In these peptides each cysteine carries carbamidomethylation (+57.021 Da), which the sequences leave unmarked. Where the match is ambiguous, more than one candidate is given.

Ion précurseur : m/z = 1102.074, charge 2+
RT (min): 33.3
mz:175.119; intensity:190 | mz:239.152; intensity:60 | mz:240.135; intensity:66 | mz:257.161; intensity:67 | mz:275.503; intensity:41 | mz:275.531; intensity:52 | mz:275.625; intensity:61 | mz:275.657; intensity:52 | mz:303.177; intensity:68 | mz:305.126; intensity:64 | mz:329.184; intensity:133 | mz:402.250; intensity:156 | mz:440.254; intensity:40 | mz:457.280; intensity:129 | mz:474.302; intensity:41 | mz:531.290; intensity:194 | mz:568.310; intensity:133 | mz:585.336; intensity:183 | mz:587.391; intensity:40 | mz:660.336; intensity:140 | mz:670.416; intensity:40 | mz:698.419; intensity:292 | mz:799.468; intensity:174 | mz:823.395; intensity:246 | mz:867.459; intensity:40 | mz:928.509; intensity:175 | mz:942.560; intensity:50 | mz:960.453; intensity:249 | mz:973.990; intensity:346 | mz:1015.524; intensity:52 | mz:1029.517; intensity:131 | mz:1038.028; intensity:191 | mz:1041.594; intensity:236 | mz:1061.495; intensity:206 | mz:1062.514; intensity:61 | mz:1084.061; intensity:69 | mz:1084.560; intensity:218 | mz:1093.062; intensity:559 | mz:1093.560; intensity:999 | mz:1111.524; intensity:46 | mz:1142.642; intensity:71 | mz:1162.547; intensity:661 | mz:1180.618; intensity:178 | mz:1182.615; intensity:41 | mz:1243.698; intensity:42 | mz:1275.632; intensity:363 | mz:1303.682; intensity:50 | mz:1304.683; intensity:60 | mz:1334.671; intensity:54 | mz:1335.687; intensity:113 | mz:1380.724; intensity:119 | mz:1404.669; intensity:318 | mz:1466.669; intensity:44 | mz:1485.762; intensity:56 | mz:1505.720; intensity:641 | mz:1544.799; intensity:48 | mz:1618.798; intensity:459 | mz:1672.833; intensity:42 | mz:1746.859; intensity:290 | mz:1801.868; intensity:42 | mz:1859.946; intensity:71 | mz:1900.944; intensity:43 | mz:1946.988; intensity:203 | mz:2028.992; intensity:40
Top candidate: KQSLQLTEITTHYEEVQR
Estimated confidence: secure
Also possible: -
Modifications: none; Matched intensity: 85%; Bond coverage: 17 of 17; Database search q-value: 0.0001; Protein match: Paramyosin (PSYICH_LOCUS13448, A0A9P0GES1); Location: 574-591; Precursor neutral mass: 2202.133 Da; Order not shown by the fragments: none
Ions assigned:
175.12	y1
239.15	b2-H2O
240.14	b2-NH3
257.16	b2
303.18	y2
329.18	int QSL
402.25	y3
440.25	b4-NH3
457.28	b4
531.29	y4
568.31	b5-NH3
585.34	b5
660.34	y5
698.42	b6
799.47	b7
823.40	y6
928.51	b8
960.45	y7
973.99	y16^2
1029.52	y17-NH3^2
1038.03	y17^2
1041.59	b9
1061.50	y8
1093.06	p-H2O^2
1093.56	p-NH3^2
1142.64	b10
1162.55	y9
1243.70	b11
1275.63	y10
1380.72	b12
1404.67	y11
1505.72	y12
1618.80	y13
1672.83	b14
1746.86	y14
1801.87	b15
1859.95	y15
1900.94	b16
1946.99	y16
2028.99	b17

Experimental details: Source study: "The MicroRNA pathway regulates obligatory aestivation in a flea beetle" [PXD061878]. Sample source (organism): Psylliodes chrysocephalus. Conditions of this sample: material: whole body, adult females (pool of 4). Digested with trypsin. Instrument used: Q Exactive. Fragmentation used: HCD.